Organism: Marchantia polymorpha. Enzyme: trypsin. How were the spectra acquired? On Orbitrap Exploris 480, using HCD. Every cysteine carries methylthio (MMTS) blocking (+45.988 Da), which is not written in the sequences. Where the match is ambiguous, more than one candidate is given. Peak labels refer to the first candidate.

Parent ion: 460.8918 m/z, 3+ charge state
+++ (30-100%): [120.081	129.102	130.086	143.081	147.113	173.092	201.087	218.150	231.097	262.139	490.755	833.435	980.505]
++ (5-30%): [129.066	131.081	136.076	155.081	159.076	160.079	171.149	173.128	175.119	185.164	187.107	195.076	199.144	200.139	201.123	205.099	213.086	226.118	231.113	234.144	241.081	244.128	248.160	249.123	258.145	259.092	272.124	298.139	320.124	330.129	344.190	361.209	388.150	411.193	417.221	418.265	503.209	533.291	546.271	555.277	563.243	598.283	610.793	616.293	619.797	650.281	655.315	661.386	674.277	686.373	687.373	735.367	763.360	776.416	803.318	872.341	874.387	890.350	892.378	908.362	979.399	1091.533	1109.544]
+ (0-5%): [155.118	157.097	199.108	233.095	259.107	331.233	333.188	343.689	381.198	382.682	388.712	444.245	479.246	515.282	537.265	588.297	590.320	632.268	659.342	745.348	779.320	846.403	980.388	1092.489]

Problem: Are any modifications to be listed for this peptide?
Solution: Nope.

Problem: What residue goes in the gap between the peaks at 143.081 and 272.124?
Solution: The separation is 129.043, consistent with glutamate (E) at residue mass 129.043.

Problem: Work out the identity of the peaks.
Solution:
- 147.113: y1 +K
- 218.150: y2 +A
- 331.233: y3 +I
- 418.265: y4 +S
- 533.291: y5 +D
- 661.386: y6 +K
- 776.416: y7 +D
- 388.712: y7++
- 833.435: y8 +G
- 417.221: y8++
- 980.505: y9 +F
- 490.755: y9++
- 1109.544: y10 +E
- 555.277: y10++
- 619.797: y11++ +E
- 655.315: y12++ +A
- 143.081: b2 +AA
- 272.124: b3 +E
- 129.102: y1-H2O
- 130.086: y1-NH3
- 200.139: y2-H2O
- 201.123: y2-NH3
- 515.282: y5-H2O
- 258.145: y5-H2O++
- 1091.533: y10-H2O
- 546.271: y10-H2O++
- 610.793: y11-H2O++
- 244.128: a3
- 173.092: internal AE-CO
- 201.087: internal AE
- 231.097: internal EE-CO
- 241.081: internal EE-H2O
- 259.092: internal EE
- 320.124: internal FGD
- 330.129: internal AEE
- 444.245: internal KDSI
- 120.081: imm F

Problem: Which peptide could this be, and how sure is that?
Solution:
#1 AAEEFGDKDSIAK | 99%

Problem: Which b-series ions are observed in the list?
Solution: b2 and b3.

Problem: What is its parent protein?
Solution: Phospholipid-transporting ATPase (Mp_4g23410, A0AAF6BCY8), residues 775 to 787 (not unique: other genes encoding it, 1).